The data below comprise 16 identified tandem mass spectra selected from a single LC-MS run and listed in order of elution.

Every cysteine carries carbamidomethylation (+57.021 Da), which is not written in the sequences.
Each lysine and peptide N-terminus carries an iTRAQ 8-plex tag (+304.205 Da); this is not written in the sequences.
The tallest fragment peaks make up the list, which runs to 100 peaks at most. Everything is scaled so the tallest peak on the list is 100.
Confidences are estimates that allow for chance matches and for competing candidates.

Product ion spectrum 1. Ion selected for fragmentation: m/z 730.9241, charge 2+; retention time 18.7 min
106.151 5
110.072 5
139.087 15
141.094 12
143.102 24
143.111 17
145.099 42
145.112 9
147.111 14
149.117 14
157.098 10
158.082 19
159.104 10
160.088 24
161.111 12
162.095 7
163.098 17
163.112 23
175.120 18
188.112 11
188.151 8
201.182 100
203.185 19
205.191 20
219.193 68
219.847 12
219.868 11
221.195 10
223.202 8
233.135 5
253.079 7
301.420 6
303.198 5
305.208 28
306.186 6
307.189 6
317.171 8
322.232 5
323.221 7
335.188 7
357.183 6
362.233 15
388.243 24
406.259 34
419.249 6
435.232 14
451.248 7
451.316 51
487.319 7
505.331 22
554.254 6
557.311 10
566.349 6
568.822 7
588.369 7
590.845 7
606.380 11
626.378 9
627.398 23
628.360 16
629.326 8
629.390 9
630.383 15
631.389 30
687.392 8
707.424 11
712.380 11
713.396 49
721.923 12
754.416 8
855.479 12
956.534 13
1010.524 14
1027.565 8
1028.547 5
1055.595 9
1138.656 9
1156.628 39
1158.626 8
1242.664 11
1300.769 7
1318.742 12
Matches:
1. TVTTSTDK [secure]
Peak labels:
451.316: y1
406.259: b1
505.331: b2
1010.524: b7
956.534: y6
721.923: p-H2O^2+
855.479: y5
606.380: b3
707.424: b4
1055.595: y7
754.416: y4
487.319: b2-H2O
588.369: b3-H2O
566.349: y2

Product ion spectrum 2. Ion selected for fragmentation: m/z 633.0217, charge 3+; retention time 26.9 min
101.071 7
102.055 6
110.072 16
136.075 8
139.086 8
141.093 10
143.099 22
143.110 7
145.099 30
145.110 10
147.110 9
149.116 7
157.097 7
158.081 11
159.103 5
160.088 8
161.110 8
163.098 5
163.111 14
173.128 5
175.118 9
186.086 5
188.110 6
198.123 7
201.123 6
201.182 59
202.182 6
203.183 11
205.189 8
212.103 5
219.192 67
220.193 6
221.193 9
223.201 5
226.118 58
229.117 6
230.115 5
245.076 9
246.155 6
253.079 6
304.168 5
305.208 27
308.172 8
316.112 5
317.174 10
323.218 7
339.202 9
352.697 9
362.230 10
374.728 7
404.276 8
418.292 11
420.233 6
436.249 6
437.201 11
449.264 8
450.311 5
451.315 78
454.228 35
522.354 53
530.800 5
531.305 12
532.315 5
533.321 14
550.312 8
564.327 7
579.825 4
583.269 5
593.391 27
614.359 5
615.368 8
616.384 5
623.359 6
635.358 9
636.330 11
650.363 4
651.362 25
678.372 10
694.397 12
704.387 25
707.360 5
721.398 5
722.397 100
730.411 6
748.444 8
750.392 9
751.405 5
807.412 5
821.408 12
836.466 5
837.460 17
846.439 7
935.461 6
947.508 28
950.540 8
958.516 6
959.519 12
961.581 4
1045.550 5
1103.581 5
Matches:
1. GSTTAPQLDEAAK [secure]
Peak labels:
722.397: b5
451.315: y1
522.354: y2
454.228: internal PQLD
947.508: b7
593.391: y3
704.387: b5-H2O
651.362: b4
837.460: y5
694.397: a5
362.230: b1
339.202: internal PQL
550.312: b3
950.540: y6
449.264: b2
101.071: imm. Q
102.055: imm. E
583.269: internal PQLDE
316.112: internal DEA
530.800: y7-H2O^2+

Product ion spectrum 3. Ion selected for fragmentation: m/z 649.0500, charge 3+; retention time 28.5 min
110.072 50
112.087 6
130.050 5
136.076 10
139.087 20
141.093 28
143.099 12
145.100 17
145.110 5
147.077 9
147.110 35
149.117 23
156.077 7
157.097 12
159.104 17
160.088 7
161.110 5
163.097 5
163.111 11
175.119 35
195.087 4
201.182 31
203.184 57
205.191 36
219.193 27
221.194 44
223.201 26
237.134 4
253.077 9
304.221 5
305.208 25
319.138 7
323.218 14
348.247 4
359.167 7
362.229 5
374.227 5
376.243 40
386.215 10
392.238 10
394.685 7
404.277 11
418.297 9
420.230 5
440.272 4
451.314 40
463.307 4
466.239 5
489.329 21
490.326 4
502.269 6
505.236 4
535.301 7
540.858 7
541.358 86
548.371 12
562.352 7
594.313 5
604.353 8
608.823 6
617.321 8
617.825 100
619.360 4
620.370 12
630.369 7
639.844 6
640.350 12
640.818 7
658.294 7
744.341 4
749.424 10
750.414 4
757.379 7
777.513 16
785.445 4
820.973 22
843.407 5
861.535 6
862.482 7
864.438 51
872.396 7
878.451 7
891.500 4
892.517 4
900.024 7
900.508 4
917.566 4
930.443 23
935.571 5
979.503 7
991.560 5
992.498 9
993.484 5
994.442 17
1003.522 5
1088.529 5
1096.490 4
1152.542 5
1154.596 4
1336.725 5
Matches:
1. ALMEDPTKK [probable]
Peak labels:
541.358: y4^2+
864.438: b5
451.314: y1
376.243: b1
305.208: whole tag
489.329: b2
620.370: b3
749.424: b4
785.445: y8^2+
348.247: a1

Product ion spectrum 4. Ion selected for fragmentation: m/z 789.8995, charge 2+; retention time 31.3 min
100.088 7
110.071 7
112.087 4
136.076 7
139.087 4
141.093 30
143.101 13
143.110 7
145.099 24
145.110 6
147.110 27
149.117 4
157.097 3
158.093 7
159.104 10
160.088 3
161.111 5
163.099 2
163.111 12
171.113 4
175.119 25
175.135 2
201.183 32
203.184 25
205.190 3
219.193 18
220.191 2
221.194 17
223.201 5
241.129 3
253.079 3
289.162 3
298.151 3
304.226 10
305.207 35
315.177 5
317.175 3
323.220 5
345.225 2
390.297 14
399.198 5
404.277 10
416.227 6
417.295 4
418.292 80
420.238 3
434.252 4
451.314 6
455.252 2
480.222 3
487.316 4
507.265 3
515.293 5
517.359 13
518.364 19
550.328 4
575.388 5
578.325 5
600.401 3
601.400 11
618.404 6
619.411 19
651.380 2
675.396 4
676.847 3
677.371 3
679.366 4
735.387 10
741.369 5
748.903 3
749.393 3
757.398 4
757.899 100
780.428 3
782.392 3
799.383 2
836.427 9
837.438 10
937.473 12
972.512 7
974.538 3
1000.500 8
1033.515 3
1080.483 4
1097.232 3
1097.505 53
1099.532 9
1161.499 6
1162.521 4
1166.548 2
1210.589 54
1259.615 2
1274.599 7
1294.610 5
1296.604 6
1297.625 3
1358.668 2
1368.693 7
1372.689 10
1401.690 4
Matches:
1. ICTTGYVTGM[Oxidation]R [secure]
Peak labels:
757.899: p-CH4SO^2+
418.292: b1
1097.505: y10-CH4SO
175.119: y1
390.297: a1
937.473: y9-CH4SO
837.438: b5
836.427: y8-CH4SO
1000.500: b6
136.076: imm. Y
158.093: y1-NH3
972.512: a6
1161.499: y10
416.227: y4-CH4SO
578.325: b2
315.177: y3-CH4SO
515.293: y5-CH4SO
550.328: a2
679.366: b3
112.087: imm. R-NH3
480.222: y4
780.428: b4
651.380: a3
799.383: y7

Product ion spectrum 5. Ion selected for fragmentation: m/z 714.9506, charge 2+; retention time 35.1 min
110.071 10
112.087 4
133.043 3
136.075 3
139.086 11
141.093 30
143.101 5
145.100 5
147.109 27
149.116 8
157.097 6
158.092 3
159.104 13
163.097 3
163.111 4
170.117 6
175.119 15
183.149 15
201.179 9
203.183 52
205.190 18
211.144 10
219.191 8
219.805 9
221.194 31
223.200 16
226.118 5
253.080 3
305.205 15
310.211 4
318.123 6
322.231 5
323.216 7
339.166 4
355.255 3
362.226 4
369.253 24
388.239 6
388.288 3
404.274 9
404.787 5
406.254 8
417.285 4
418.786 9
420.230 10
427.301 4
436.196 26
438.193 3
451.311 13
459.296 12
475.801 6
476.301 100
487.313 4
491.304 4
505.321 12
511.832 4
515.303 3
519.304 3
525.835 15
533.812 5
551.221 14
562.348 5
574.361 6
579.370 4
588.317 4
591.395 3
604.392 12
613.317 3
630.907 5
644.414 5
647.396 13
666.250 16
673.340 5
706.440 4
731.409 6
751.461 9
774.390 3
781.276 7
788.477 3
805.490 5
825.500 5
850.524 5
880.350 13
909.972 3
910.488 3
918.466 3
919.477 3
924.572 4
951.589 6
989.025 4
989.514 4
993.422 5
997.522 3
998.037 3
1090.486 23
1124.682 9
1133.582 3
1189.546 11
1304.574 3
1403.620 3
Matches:
1. TVVFVQK [probable]
Peak labels:
451.311: y1
505.321: b2
604.392: b3
751.461: b4
406.254: b1
850.524: b5
562.348: y2-NH3
825.500: y4
579.370: y2
706.440: p-NH3^2+
924.572: y5
487.313: b2-H2O

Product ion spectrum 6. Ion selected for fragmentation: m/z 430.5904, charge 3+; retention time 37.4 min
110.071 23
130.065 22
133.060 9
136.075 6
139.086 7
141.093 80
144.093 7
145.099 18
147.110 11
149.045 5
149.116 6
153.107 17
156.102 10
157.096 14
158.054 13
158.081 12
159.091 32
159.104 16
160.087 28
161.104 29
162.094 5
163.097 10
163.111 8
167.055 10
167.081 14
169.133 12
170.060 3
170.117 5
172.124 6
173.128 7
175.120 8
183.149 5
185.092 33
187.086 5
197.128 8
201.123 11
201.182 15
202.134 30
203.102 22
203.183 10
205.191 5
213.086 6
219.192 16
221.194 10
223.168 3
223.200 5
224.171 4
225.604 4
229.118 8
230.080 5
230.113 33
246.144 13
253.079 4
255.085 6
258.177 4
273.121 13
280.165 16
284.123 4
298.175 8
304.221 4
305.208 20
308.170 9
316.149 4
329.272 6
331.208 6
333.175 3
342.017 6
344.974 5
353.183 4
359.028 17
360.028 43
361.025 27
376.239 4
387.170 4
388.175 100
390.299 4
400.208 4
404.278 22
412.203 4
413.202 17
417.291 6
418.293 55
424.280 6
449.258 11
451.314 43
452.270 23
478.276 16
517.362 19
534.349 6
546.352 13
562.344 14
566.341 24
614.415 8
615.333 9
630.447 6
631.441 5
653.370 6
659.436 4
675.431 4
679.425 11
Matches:
1. SGLIHFVGR [probable]
Peak labels:
110.071: imm. H
478.276: y4
562.344: b3
449.258: b2
308.170: y5^2+
615.333: y5
175.120: y1
534.349: a3
331.208: y3
675.431: b4

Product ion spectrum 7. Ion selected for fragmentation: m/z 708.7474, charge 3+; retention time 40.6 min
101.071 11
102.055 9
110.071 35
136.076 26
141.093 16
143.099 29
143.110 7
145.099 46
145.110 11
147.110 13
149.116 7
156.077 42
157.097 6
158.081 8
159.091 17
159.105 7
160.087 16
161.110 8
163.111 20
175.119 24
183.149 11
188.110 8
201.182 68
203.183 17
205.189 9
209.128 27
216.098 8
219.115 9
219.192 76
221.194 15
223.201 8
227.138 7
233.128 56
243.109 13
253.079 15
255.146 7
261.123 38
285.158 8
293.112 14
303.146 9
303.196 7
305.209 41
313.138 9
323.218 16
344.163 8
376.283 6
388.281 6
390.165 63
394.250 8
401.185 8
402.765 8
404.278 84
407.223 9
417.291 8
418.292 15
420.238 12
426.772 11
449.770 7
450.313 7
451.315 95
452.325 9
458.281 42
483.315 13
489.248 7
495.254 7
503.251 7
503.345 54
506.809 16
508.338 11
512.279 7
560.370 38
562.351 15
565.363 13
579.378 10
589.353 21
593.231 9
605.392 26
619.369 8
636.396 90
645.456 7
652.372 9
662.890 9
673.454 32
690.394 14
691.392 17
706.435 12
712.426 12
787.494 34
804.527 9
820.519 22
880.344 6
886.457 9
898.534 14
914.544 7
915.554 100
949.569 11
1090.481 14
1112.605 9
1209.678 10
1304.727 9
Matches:
1. VVGLNQPYELAGQK [secure]
Peak labels:
915.554: b6
451.315: y1
636.396: y3
404.278: b1
390.165: internal PYE
503.345: b2
305.209: whole tag
560.370: b3
787.494: b5
673.454: b4
136.076: imm. Y
820.519: y5
562.351: y2-NH3
898.534: b6-NH3
949.569: y6
101.071: imm. Q
579.378: y2
1209.678: y8
1112.605: y7
1304.727: b9
102.055: imm. E
285.158: internal GLN
619.369: y3-NH3
645.456: a4
503.251: internal PYEL
376.283: a1

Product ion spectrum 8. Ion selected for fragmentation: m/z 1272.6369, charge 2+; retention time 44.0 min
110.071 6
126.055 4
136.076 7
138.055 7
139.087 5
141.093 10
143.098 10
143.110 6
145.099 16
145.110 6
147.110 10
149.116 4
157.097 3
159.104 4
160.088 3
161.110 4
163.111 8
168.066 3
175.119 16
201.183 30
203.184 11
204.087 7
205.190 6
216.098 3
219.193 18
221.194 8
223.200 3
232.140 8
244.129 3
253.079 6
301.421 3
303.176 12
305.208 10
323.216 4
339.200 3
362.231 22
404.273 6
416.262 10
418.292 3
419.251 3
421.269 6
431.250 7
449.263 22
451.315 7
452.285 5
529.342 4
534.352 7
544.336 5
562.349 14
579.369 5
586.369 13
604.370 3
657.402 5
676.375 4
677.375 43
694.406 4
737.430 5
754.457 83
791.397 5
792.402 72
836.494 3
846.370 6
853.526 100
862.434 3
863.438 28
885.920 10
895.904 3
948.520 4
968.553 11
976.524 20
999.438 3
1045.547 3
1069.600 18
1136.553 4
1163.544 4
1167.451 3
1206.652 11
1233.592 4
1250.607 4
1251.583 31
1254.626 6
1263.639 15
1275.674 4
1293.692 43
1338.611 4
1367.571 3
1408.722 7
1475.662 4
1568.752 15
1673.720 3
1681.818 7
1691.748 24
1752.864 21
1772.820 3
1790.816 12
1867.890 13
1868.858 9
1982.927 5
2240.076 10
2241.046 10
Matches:
1. GSIDDAICDSHTDVPAGLLAGR [secure]
Peak labels:
853.526: y9
754.457: y8
792.402: b5
1293.692: y13
677.375: b4
1251.583: b9
863.438: b6
1691.748: b13
362.231: b1
449.263: b2
1752.864: y17
976.524: b7
1069.600: y11
175.119: y1
1263.639: p-H2O^2+
1568.752: y15
562.349: b3
1867.890: y18
586.369: y6
303.176: y3
1790.816: b14
1206.652: y12
968.553: y10
416.262: y4
232.140: y2
534.352: a3
431.250: b2-H2O
1408.722: y14
1681.818: y16
846.370: b13^2+
110.071: imm. H
421.269: a2
544.336: b3-H2O
737.430: y8-NH3
452.285: internal PAGLL
1982.927: y19
657.402: y7
529.342: y5
1338.611: b10
1136.553: b8
1275.674: y13-H2O
1475.662: b11
339.200: internal PAGL
895.904: b14^2+
1673.720: b13-H2O
836.494: y9-NH3
1772.820: b14-H2O

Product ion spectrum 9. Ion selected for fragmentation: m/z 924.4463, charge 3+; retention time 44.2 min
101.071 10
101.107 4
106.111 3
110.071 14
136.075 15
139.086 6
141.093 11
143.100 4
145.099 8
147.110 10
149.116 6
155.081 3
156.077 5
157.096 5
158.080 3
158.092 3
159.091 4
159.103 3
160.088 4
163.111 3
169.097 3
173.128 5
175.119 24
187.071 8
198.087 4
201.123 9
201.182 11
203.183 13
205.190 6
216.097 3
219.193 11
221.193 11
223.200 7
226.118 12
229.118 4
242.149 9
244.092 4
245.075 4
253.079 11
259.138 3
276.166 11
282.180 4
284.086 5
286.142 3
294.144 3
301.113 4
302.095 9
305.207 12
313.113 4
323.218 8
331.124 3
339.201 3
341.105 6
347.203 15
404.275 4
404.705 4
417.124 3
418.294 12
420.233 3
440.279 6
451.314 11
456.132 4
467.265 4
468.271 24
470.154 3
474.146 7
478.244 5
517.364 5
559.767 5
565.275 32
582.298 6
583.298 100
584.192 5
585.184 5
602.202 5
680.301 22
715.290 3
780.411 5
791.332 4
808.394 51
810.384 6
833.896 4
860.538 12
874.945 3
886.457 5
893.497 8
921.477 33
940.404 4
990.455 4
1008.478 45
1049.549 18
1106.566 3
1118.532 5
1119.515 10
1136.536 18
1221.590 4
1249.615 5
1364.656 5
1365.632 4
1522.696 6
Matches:
1. YDPQIQGDGEDLQSLQDSMATR [secure]
Peak labels:
583.298: b2
1008.478: y9
565.275: y5
175.119: y1
468.271: b1
680.301: y6
1049.549: b6
1136.536: y10
347.203: y3
136.075: imm. Y
226.118: internal PQ
276.166: y2
101.071: imm. Q
1119.515: y10-NH3
242.149: internal QI
302.095: internal DGE
201.123: internal SL
187.071: internal GE
440.279: a1
1522.696: b11
1118.532: y10-H2O
284.086: internal DGE-H2O
1249.615: y11
478.244: y4
1364.656: y12
559.767: y10-H2O^2+
173.128: internal SL-CO
229.118: internal DL
1221.590: b8
990.455: y9-H2O
301.113: internal QGD
791.332: y7-NH3
198.087: internal QS-H2O
313.113: internal QDS-H2O
244.092: internal QD
245.075: internal ED
216.097: internal QS
158.092: y1-NH3
417.124: internal DGED
331.124: internal QDS
259.138: y2-NH3
1106.566: b7
339.201: internal PQI

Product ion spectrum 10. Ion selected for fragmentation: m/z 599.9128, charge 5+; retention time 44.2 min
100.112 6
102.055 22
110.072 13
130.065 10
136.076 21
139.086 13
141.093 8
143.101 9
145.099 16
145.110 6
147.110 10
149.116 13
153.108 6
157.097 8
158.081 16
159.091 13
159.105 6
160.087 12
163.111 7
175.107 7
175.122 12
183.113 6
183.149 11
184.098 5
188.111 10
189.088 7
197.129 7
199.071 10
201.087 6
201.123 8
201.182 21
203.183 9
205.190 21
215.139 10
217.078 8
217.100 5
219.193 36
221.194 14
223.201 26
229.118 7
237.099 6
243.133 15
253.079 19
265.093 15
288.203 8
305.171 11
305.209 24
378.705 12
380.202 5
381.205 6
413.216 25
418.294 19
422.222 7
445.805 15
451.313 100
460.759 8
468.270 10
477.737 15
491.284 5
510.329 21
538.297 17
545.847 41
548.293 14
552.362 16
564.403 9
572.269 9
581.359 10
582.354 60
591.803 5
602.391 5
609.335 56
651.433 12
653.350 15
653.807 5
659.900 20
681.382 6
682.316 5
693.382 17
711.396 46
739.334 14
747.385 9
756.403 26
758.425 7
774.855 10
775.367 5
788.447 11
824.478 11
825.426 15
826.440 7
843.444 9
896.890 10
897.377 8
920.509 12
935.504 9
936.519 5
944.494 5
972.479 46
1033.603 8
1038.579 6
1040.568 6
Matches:
1. WEEEHQYGNAEDIAEGIIKR [secure]
Peak labels:
545.847: y7^2+
102.055: imm. E
510.329: y6^2+
136.076: imm. Y
659.900: y9^2+
445.805: y5^2+
739.334: b9^2+
159.091: imm. W
110.072: imm. H
175.122: y1
774.855: b10^2+
896.890: b12^2+
572.269: b6^2+
491.284: b1
682.316: b8^2+
602.391: y8^2+
653.807: b7^2+

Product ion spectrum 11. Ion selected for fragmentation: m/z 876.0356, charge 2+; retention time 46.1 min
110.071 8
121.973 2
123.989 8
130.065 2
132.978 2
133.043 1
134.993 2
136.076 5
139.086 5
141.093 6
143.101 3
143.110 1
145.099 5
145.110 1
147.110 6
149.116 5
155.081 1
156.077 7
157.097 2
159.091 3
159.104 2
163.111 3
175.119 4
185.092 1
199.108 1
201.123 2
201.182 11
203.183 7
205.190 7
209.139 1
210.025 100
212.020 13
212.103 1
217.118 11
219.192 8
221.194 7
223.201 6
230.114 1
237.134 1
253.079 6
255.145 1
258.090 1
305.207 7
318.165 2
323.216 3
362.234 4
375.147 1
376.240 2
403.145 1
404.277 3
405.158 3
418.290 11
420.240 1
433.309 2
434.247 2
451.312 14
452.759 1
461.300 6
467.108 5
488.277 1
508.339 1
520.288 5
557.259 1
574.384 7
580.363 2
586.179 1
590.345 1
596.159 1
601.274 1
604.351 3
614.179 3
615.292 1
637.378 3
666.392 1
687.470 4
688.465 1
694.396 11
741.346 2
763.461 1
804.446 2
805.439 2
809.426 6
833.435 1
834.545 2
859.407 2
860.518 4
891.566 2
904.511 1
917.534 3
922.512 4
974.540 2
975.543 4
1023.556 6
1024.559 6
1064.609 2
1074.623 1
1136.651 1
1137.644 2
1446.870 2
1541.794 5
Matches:
1. GVLLFGPPGTGK [probable]
Peak labels:
451.312: y1
574.384: b3
461.300: b2
860.518: y6
687.470: b4
362.234: b1
917.534: y7
637.378: y10-NH3^2+
834.545: b5
433.309: a2
891.566: b6
1064.609: y8
763.461: y5
508.339: y2

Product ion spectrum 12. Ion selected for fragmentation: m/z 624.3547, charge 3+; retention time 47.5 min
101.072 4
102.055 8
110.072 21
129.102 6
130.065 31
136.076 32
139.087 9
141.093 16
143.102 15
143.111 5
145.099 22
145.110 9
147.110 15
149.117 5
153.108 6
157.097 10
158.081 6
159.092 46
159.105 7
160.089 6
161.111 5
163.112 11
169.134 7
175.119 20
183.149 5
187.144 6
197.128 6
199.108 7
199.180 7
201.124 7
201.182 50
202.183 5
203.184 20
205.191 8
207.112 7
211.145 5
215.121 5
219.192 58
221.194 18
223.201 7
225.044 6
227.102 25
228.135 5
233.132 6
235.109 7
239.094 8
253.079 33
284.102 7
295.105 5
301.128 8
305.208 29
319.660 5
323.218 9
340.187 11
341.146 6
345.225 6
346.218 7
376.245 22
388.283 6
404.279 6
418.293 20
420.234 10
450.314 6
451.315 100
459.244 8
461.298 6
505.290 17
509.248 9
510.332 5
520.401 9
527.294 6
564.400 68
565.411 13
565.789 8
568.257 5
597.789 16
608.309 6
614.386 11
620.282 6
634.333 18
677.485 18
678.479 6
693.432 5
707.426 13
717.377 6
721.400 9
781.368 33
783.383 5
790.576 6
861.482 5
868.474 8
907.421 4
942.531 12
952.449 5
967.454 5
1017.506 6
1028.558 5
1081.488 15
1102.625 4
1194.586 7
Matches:
1. AEEM[Oxidation]WNLIIK [secure]
Peak labels:
451.315: y1
564.400: y2
159.092: imm. W
781.368: b4
376.245: b1
634.333: b3
677.485: y3
505.290: b2
1081.488: b6
102.055: imm. E
527.294: internal WNLI
967.454: b5

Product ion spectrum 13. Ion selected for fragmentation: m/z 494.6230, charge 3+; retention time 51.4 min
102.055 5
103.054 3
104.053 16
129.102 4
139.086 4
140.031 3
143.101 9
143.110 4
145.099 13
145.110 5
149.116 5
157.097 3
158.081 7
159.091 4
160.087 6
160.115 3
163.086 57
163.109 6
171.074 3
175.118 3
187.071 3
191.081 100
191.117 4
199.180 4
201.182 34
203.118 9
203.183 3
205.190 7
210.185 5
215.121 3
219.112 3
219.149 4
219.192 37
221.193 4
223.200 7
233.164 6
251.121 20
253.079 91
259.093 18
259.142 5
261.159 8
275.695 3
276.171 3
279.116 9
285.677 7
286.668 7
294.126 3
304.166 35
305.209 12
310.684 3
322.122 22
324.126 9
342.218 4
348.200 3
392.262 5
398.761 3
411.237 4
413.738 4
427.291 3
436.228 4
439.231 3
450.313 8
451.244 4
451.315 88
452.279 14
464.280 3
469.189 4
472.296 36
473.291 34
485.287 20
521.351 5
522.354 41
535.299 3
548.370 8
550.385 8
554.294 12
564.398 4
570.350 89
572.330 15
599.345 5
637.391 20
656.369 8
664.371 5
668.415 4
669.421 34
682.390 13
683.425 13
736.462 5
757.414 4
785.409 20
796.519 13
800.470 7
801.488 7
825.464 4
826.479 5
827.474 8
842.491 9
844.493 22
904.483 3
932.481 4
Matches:
1. FFGEFVK [probable]
Peak labels:
451.315: y1
785.409: b4
452.279: b1
305.209: whole tag
550.385: y2
656.369: b3
599.345: b2
102.055: imm. E
932.481: b5
757.414: a4
275.695: y2^2+
904.483: a5
276.171: y4^3+

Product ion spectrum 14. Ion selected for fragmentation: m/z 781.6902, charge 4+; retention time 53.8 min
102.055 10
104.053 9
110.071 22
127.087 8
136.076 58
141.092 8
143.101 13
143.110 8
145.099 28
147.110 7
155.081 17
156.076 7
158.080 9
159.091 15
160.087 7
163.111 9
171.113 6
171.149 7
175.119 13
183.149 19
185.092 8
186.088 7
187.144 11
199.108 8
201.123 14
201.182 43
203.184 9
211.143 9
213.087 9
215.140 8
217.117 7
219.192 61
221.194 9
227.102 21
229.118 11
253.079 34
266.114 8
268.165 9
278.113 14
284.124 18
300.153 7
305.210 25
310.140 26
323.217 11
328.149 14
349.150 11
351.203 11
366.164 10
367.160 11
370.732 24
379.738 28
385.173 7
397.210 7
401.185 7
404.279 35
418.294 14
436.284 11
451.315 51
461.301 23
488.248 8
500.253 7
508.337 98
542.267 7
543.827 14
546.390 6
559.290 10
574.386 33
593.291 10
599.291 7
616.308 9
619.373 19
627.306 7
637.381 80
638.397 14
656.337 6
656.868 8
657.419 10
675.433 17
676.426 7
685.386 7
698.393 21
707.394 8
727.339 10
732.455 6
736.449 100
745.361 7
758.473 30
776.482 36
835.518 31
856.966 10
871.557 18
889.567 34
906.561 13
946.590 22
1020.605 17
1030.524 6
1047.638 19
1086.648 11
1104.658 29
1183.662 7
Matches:
1. VGITTIGTGPETIEGPLYNAVVEGK [secure]
Peak labels:
736.449: y4
508.337: y2
637.381: y3
136.076: imm. Y
451.315: y1
776.482: b5
404.279: b1
889.567: b6
574.386: b3
835.518: y5
758.473: b5-H2O
1104.658: b9
310.140: internal PET-H2O
305.210: whole tag
461.301: b2
946.590: b7
227.102: internal PE
1047.638: b8
183.149: internal PL-CO
619.373: y3-H2O
284.124: internal GPE
871.557: b6-H2O
1020.605: y7
155.081: internal GP
675.433: b4
278.113: internal YN
328.149: internal PET
201.123: internal VE-CO
906.561: y6
1086.648: b9-H2O
229.118: internal VE
187.144: internal IT-CO
349.150: internal YNA
102.055: imm. E
559.290: internal PLYNA
657.419: b4-H2O
211.143: internal PL
268.165: internal GPL
266.114: internal GPE-H2O
215.140: internal IT
199.108: internal PE-CO
488.248: internal PLYN
127.087: internal GP-CO
300.153: internal IEG
1183.662: y8
385.173: internal TGPE
397.210: internal IEGP
186.088: internal NA
546.390: a3
171.113: internal GI

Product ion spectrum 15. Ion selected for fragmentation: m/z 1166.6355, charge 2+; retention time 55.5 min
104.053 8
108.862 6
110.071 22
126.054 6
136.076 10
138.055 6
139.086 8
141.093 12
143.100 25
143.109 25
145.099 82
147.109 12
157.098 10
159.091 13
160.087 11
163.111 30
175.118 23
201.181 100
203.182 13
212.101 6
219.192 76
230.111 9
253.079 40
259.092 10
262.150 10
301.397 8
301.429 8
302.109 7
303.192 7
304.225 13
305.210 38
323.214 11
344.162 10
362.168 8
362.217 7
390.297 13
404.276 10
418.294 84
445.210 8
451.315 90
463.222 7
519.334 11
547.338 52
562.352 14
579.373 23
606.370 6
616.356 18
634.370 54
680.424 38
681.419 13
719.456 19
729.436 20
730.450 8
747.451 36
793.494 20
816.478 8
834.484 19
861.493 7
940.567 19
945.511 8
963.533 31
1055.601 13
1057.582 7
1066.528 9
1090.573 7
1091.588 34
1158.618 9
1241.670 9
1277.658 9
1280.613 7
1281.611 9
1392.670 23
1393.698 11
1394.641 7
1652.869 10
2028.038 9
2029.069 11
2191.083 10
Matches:
1. LESISEQWDFLTQK [secure]
Peak labels:
451.315: y1
418.294: b1
634.370: b3
547.338: b2
305.210: whole tag
680.424: y3
747.451: b4
1091.588: b7
963.533: b6
579.373: y2
1392.670: b9
793.494: y4
729.436: b4-H2O
940.567: y5
834.484: b5
719.456: a4
616.356: b3-H2O
562.352: y2-NH3
1055.601: y6
390.297: a1
159.091: imm. W
519.334: a2
1652.869: b11
230.111: internal TQ
1241.670: y7
1277.658: b8
816.478: b5-H2O
945.511: b6-H2O
302.109: internal WD
606.370: a3
212.101: internal TQ-H2O

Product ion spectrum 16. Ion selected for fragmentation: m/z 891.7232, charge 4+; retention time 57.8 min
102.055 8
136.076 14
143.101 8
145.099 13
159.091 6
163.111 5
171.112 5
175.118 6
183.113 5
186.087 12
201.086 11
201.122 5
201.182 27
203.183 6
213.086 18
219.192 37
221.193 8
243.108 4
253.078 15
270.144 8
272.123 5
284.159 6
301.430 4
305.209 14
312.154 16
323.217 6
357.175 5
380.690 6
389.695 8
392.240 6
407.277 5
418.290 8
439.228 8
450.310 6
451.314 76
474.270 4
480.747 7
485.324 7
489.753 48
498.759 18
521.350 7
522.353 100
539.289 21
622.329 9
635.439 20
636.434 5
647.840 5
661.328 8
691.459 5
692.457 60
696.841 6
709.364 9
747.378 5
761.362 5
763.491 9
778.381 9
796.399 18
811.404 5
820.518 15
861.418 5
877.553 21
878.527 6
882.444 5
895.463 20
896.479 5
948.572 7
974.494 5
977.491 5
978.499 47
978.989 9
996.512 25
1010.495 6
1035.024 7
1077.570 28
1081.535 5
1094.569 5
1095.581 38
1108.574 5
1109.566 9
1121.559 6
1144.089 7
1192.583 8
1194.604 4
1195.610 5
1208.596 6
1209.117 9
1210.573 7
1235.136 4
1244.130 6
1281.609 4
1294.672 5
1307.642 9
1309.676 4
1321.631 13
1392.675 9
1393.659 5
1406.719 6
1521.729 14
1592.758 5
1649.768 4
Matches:
1. STESSVTVPDVPSIHDLFAEAEAGGAGLAK [secure]
Peak labels:
522.353: y2
451.314: y1
692.457: y4
978.499: b16^2+
1095.581: b8
1077.570: b8-H2O
996.512: b7
877.553: y7
635.439: y3
895.463: b6
213.086: internal PD
796.399: b5
312.154: internal VPD
820.518: y6
305.209: whole tag
186.087: internal AGG
201.086: internal AE
709.364: b4
622.329: b3
1307.642: b10
763.491: y5
778.381: b5-H2O
102.055: imm. E
1035.024: b17^2+
948.572: y8
1144.089: b19^2+
1406.719: b11
1208.596: b20^2+
1244.130: b21^2+
284.159: internal VPS
392.240: b1
201.122: internal VT
171.112: internal GL
1108.574: b18^2+
183.113: internal VT-H2O
272.123: internal AEA
1235.136: y22^2+
243.108: internal GGAG

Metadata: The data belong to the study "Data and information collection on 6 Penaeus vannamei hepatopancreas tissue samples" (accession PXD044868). Organism: Penaeus vannamei. Conditions of this sample: material: hepatopancreas; treatment: white spot syndrome virus infection; time: 12 h post infection. The digestion used trypsin. Data acquired on Q Exactive HF.